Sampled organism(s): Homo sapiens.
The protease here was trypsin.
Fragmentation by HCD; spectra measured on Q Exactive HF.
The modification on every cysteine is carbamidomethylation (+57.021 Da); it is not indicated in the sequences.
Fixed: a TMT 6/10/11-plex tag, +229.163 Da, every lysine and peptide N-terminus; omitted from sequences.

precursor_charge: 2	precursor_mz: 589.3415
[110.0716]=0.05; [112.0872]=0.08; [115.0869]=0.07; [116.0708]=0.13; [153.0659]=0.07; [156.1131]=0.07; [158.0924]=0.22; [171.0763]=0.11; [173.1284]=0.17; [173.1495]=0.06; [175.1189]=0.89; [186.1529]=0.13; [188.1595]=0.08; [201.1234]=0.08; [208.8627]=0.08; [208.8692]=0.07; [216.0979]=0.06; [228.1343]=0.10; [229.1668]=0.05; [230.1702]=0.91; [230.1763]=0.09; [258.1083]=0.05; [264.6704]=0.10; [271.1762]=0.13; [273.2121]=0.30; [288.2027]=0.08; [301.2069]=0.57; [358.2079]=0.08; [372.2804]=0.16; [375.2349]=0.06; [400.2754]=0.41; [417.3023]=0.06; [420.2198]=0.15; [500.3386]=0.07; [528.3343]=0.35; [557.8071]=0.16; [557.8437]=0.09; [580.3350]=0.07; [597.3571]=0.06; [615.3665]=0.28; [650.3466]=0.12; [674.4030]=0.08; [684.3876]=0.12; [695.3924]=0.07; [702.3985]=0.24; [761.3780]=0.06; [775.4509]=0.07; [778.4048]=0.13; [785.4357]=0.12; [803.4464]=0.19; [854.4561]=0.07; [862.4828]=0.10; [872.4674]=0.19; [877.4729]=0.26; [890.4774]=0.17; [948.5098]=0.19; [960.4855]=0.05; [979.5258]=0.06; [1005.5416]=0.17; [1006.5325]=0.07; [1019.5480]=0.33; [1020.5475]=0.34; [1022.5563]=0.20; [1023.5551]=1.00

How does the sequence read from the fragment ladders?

A neutral mass of 1176.668 Da follows from the precursor at m/z 589.3415 with charge 2+.

Reading the y ions from the C-terminus, with water plus a proton (19.018) as the start:
y1 175.1189: +156.1011 = R
y2 288.2027: +113.0838 = L/I
y3 375.2349: +87.0322 = S
y? 650.3466: +275.1117 = maybe F + Q, or M(+15.99) + Q; order not shown
y? 778.4048: +128.0582 = Q
y? 877.4729: +99.0681 = V
Mass difference, last y ion to MH+: 300.20 = A with the terminal +229.16

The b-ion series, read from the N-terminus, with a start of 1.007 (one proton):
b1 301.2069: +300.1996 = A with the terminal +229.16
b2 400.2754: +99.0685 = V
b3 528.3343: +128.0589 = Q
b4 615.3665: +87.0322 = S
b5 702.3985: +87.0320 = S
b6 803.4464: +101.0479 = T
b7 890.4774: +87.0310 = S
Delta mass, final b ion to full peptide (MH+ minus water): 269.19 = maybe L/I + R; order not shown

Calculated mass 1176.667 Da; matched peptide AVQSSTSIR. These steps cannot tell L from I.

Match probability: 0.99
Fragment ions: {"imm R-NH3": 112.0872, "y1-NH3+": 158.0924, "internal SI-CO": 173.1284, "y1+": 175.1189, "internal SI": 201.1234, "internal QS": 216.0979, "internal VQ": 228.1343, "whole tag": 230.1702, "y2-NH3+": 271.1762, "a1+": 273.2121, "y2+": 288.2027, "b1+": 301.2069, "y3-NH3+": 358.2079, "a2+": 372.2804, "y3+": 375.2349, "b2+": 400.2754, "a3+": 500.3386, "b3+": 528.3343, "parent-H2O++": 580.3350, "b4-H2O+": 597.3571, "b4+": 615.3665, "y6+": 650.3466, "a5+": 674.4030, "b5-H2O+": 684.3876, "b5+": 702.3985, "y7-NH3+": 761.3780, "a6+": 775.4509, "y7+": 778.4048, "b6-H2O+": 785.4357, "b6+": 803.4464, "a7+": 862.4828, "b7-H2O+": 872.4674, "y8+": 877.4729, "b7+": 890.4774}